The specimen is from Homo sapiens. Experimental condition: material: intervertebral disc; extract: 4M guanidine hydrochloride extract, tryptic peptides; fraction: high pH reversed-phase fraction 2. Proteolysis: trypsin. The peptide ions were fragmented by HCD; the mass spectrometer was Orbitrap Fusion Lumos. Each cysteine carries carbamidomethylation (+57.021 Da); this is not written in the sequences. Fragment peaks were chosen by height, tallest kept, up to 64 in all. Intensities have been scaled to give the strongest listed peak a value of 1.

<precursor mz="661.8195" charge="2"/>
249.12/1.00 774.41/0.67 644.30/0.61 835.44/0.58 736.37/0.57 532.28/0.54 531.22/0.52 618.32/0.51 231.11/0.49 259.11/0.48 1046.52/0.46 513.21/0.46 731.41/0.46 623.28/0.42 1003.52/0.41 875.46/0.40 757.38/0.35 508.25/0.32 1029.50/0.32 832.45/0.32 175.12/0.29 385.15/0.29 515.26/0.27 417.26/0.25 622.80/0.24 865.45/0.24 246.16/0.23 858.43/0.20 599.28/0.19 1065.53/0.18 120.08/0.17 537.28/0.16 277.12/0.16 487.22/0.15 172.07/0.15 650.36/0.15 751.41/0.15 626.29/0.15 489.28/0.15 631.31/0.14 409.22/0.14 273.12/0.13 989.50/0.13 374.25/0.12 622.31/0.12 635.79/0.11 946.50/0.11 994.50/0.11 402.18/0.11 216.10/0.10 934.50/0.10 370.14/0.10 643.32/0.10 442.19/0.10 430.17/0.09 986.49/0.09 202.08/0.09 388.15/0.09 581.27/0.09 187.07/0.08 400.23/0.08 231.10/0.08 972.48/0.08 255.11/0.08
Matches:
* EFGNTLEDK[Carbamyl]AR	90%
Molecular formula: C55H87N17O21 | Mass error: -1.4 ppm | Cleavages seen: 8 of 10 | Protein match: Apolipoprotein C-I (APOC1, P02654) | Position in protein: 39-49 | Species: Homo sapiens
Fragment annotation: {"175.12": "y1", "246.16": "y2", "417.26": "y3", "532.28": "y4", "774.41": "y6", "875.46": "y7", "989.50": "y8", "1046.52": "y9", "277.12": "b2", "400.23": "y3-NH3", "515.26": "y4-NH3", "643.32": "y5-H2O", "757.38": "y6-NH3", "858.43": "y7-NH3", "972.48": "y8-NH3", "1029.50": "y9-NH3", "259.11": "b2-H2O", "430.17": "b4-H2O", "531.22": "b5-H2O", "644.30": "b6-H2O", "249.12": "a2", "172.07": "GN internal", "216.10": "NT internal", "255.11": "GNT-H2O internal", "273.12": "GNT internal", "487.22": "EDK[Carbamyl]A internal", "120.08": "immonium F"}